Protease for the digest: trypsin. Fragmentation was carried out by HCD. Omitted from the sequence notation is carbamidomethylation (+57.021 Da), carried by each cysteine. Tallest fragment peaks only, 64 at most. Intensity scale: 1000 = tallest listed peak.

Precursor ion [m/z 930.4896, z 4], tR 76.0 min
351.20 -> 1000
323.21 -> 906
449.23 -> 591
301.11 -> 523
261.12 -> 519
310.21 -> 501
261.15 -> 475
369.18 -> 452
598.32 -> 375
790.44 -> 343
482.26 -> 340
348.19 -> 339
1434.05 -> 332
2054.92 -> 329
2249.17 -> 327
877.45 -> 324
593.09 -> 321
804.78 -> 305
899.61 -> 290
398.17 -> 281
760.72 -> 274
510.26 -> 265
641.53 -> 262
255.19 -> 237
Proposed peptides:
* QGDLIAIPPGVPYWTYNYGNTPLVIVSLLDTSNK, 60%
Measured neutral mass: 3717.929 Da
Assignments: internal PPGV = 351.20 | y(4) = 449.23 | b(3) = 301.11 | internal PLV = 310.21 | y(2) = 261.15 | b(6) = 598.32 | y(7) = 790.44 | y(3) = 348.19 | y(8) = 877.45 | b(5)-NH3 = 510.26